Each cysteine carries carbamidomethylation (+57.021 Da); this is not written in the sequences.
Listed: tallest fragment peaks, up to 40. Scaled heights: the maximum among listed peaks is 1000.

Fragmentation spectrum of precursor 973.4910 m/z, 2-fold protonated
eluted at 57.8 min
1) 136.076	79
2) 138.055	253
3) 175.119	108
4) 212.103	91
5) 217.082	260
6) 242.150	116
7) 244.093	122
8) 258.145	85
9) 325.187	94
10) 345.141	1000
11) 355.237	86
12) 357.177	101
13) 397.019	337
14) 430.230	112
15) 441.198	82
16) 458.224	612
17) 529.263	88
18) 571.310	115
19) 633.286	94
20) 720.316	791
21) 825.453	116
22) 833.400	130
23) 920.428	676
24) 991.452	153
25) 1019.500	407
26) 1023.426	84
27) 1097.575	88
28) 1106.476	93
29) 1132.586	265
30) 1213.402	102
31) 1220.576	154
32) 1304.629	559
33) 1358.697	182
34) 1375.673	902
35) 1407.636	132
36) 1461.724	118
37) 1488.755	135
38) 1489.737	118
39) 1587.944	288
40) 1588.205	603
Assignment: TDQLIAGDIVSISENDQK - secure, 99%
Mods: none
Elemental formula: C81H136N22O33
Calculated monoisotopic mass: 1944.9640 Da
Precursor mass error: +1.8 ppm
Share of listed intensity explained: 67%
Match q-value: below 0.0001
Measured neutral mass: 1944.967 Da
Annotation: 217.082 [b2]; 242.150 [int(QL)]; 244.093 [int(DQ)]; 258.145 [y2-NH3]; 345.141 [b3]; 355.237 [int(QLI)]; 357.177 [int(DQL)]; 430.230 [a4]; 441.198 [b4-NH3]; 458.224 [b4]; 571.310 [b5]; 633.286 [y5]; 720.316 [y6]; 833.400 [y7]; 920.428 [y8]; 1019.500 [y9]; 1132.586 [y10]; 1304.629 [y12]; 1375.673 [y13]; 1488.755 [y14]

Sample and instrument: The sample derives from Schistosoma mansoni. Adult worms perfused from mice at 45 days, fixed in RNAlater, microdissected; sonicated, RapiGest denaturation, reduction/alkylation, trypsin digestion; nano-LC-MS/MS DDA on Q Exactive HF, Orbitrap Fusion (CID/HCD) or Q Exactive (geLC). Conditions of this sample: material: esophageal fragment; time: adult, 45 days after mouse infection. The proteins were cleaved with trypsin.